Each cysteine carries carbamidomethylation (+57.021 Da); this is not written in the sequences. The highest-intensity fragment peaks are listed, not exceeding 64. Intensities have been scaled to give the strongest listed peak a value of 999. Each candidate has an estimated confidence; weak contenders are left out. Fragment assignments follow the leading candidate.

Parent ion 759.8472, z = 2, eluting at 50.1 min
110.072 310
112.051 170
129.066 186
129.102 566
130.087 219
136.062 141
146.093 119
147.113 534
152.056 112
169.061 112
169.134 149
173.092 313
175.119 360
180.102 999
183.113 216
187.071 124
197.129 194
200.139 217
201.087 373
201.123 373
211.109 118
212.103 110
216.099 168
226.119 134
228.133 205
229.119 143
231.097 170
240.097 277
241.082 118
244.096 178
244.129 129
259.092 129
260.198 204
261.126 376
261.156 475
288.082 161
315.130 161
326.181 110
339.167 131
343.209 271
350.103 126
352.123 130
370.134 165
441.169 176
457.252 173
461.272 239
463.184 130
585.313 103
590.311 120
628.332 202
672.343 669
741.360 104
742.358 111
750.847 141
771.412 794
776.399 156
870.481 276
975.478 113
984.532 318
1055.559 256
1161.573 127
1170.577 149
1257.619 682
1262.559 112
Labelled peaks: 129.102 (y1-H2O) | 130.087 (y1-NH3) | 147.113 (y1) | 240.097 (b2-NH3) | 244.129 (y2-NH3) | 261.156 (y2) | 461.272 (y4) | 590.311 (y5) | 750.847 (prec-H2O++) | 776.399 (y6) | 975.478 (y8) | 1262.559 (y11)
Best candidate: QQDGDAQWETVNK
Assignment confidence: firm
PTMs: none
Theoretical neutral mass: 1517.6746 Da
Mass error: +3.4 ppm
Explained intensity: 20%
Bonds covered: 7 of 12
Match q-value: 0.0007
Protein: Clathrin light chain (clic-1, P90961)
Position in protein: 186-198
Organism: Caenorhabditis elegans
Residues whose order the peaks leave open: D3-D5, A6-Q7, T10-V11

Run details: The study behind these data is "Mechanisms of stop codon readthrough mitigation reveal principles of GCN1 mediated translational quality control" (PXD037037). The study covers Caenorhabditis elegans and Homo sapiens. The digestion used trypsin. The instrument was Q Exactive HF, and the fragmentation method was HCD.